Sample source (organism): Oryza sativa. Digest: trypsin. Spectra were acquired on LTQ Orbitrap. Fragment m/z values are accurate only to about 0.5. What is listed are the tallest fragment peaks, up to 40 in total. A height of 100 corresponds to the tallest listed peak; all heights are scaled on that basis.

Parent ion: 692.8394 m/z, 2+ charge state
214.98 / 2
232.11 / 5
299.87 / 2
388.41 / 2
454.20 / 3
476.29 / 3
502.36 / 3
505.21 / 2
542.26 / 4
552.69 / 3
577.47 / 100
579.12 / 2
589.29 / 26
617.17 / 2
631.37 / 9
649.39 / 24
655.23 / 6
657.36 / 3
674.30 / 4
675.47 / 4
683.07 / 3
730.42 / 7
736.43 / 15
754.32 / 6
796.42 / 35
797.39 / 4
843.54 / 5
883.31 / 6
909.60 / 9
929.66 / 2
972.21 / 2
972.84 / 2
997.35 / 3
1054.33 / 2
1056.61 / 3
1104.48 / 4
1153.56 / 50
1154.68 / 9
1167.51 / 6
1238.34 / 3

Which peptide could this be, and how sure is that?
1. AC(cam)PFLFPFETR (confidence 99%)

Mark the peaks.
b2 at 232.11, b4 at 476.29, y9(2+) at 577.47, b5 at 589.29, y5-18 at 631.37, y5 at 649.39, y10(2+) at 657.36, b6 at 736.43, y6 at 796.42, y6+i at 797.39, y7 at 909.60, y8 at 1056.61, y9 at 1153.56, y9+i at 1154.68

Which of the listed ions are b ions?
b2, b4, b5 and b6.

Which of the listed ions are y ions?
y5, y6, y7, y8, y9 and y10.

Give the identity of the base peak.
m/z 577.47 is identified as y9(2+), representing the last 9 residues (PFLFPFETR), charge 2+.